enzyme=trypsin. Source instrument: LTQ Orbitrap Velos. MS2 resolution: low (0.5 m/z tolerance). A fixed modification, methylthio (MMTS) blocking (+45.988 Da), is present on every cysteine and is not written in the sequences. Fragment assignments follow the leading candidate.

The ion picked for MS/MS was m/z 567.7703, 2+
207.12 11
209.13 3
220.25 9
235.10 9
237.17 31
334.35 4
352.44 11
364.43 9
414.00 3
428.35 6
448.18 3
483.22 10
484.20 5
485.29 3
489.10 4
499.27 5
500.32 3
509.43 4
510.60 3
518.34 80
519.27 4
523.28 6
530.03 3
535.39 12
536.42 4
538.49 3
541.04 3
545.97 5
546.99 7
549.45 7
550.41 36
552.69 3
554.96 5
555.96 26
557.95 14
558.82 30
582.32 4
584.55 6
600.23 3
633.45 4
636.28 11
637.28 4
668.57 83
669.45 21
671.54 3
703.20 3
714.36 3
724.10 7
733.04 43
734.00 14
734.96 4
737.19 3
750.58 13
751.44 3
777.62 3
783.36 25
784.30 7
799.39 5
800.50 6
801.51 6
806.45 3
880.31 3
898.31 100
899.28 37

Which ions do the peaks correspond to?
y7 = 898.31 | y8++ = 518.34 | y7 isotope = 899.28 | b2 = 237.17 | p-H2O++ = 558.82 | y6 = 783.36 | y4 = 535.39 | y5 = 636.28 | b3 = 352.44 | y6 isotope = 784.30 | b4 = 499.27 | b5-H2O = 582.32 | y4 isotope = 536.42 | y5 isotope = 637.28 | y3 = 448.18 | a2 = 209.13 | b5 = 600.23 | y7-H2O = 880.31

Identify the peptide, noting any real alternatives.
VHDFTSSWR
Confidence: 0.99

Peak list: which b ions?
b2, b3, b4 and b5.

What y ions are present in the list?
y3, y4, y5, y6, y7 and y8.

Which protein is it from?
Dystonin (BEMITA_LOCUS4293, A0A9P0A7J0), residues 35 to 43.